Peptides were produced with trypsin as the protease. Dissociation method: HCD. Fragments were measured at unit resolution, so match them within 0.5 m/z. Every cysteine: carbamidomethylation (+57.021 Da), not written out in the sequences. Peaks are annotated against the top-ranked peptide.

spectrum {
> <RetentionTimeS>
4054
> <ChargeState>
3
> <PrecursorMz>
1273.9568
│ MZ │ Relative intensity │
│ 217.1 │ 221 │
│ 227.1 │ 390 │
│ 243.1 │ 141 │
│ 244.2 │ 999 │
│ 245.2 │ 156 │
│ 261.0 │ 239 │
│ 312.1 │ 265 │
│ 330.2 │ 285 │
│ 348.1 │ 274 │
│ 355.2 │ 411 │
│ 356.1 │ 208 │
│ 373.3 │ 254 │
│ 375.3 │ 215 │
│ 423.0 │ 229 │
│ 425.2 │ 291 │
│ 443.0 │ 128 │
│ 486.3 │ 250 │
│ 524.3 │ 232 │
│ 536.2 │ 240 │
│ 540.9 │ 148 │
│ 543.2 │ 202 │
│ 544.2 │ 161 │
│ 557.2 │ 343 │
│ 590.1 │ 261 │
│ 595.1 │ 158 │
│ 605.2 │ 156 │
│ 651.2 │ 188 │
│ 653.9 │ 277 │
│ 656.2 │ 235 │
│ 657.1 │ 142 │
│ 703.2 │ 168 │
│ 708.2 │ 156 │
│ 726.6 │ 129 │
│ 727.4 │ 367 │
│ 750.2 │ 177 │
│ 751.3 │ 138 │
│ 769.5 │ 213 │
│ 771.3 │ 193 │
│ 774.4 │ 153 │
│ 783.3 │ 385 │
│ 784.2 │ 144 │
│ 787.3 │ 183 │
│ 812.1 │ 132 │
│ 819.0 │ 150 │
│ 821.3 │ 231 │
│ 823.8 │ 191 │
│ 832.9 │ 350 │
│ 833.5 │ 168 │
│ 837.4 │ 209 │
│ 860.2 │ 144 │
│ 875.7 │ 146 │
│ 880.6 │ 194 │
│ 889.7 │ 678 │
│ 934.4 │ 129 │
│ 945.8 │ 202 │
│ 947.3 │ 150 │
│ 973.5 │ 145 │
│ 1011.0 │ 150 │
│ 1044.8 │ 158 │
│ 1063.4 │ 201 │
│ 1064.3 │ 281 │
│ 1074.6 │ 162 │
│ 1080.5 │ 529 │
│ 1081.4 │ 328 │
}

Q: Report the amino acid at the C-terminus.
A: Lysine, K.

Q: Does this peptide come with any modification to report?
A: Nope.

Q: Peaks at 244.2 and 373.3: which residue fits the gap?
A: The difference is 129.1, which corresponds to glutamate (E), residue mass 129.0.

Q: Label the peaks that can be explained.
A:
* 244.2 = y2
* 373.3 = y3
* 486.3 = y4
* 557.2 = y5
* 771.3 = y7
* 443.0 = y8^2
* 217.1 = b2
* 783.3 = b14^2
* 832.9 = b15^2
* 889.7 = b16^2
* 787.3 = b8-18
* 540.9 = y10^2 or b10^2
* 1080.5 = y10 or b10

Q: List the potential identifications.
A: {"DTTTGDTLCDEKDLVILESMEFPEPVIDVAIEPK": 0.99}

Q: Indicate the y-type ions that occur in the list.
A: y2, y3, y4, y5, y7 and y8.

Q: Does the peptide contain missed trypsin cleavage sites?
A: Yes, 1: after K12.

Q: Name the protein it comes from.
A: Elongation factor G (fusA, P80868), residues 381 to 414.

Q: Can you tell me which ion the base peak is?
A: Peak m/z 244.2 -> y2: the last 2 residues (PK), charge 1+.